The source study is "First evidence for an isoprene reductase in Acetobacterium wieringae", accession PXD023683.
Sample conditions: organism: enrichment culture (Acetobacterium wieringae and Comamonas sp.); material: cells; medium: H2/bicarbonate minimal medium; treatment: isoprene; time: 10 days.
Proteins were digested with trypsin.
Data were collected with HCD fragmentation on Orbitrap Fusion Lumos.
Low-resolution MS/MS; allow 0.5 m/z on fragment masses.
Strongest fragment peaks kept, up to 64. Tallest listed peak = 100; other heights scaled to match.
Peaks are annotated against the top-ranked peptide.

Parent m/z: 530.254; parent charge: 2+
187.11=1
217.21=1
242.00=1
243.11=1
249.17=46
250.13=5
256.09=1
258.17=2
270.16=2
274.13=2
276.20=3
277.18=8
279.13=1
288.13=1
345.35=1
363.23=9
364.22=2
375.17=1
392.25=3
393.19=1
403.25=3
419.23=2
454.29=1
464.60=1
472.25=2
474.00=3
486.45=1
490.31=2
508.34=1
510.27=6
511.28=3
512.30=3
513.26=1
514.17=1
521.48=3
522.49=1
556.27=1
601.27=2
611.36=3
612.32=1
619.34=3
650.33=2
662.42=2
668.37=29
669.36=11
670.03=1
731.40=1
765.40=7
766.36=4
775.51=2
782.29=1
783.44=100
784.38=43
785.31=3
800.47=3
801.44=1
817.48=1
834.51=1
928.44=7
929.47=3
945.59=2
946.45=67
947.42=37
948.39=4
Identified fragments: y2+ 276.20, y3+ 363.23, y4+ 510.27, y5+ 611.36, y6+ 668.37, y7+ 783.44, y8+ 946.45, y8++ 474.00, b2+ 277.18, b3+ 392.25, y6-H2O+ 650.33, y7-H2O+ 765.40, y8-H2O+ 928.44, a2+ 249.17, p-H2O++ 521.48, y4+ M+1 511.28, y5+ M+1 612.32, y6+ M+1 669.36, y8+ M+1 947.42
Call: IYDGTFSEK
Assignment confidence: secure
Cleavages seen: 7 of 8 | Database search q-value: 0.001 | Observed mass: 1058.493 Da | Stretches of unproven order: E8-K9